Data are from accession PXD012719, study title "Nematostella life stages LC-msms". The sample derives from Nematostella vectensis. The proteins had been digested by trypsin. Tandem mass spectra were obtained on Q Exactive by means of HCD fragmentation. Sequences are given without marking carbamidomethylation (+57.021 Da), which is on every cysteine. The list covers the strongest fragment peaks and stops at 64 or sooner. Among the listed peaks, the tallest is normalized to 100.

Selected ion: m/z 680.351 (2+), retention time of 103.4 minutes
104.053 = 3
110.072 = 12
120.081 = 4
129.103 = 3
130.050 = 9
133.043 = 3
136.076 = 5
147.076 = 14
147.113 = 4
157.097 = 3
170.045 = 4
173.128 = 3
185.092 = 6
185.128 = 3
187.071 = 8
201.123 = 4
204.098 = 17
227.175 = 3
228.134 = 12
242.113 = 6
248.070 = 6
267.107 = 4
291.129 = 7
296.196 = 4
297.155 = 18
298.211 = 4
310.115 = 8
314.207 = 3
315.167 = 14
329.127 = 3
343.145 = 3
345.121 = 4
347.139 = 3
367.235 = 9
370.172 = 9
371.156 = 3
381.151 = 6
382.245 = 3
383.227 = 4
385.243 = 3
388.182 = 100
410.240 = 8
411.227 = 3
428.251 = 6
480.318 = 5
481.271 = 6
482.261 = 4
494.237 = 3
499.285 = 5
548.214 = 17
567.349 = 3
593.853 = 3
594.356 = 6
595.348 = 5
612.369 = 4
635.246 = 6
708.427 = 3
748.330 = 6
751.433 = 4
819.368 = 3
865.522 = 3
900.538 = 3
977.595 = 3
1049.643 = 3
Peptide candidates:
1) LNSILALSCPSGQ (confidence 99%)
PTMs: only the fixed ones | Intensity explained: 73% | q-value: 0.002 | Source protein: Uncharacterized protein (NEMVEDRAFT_v1g247592, A7SV43) | Residues: 1308-1320 | Residues whose order the peaks leave open: L1-N2
Ion assignments: 130.050 is y1-NH3, 133.043 is C(cam) immonium, 147.076 is y1, 157.097 is PS-CO internal, 173.128 is SI-CO internal, 185.092 is PS internal, 185.128 is LA internal, 187.071 is y2-NH3, 201.123 is SI internal, 204.098 is y2, 227.175 is IL internal, 228.134 is b2, 242.113 is PSG internal, 248.070 is SC internal, 291.129 is y3, 296.196 is SIL-H2O internal, 297.155 is b3-H2O, 298.211 is ILA internal, 314.207 is SIL internal, 315.167 is b3, 345.121 is SCP internal, 370.172 is y4-H2O, 371.156 is y4-NH3, 385.243 is SILA internal, 388.182 is y4, 410.240 is b4-H2O, 411.227 is b4-NH3, 428.251 is b4, 548.214 is y5, 594.356 is b6-H2O, 595.348 is b6-NH3, 612.369 is b6, 635.246 is y6, 708.427 is b7-NH3, 748.330 is y7, 819.368 is y8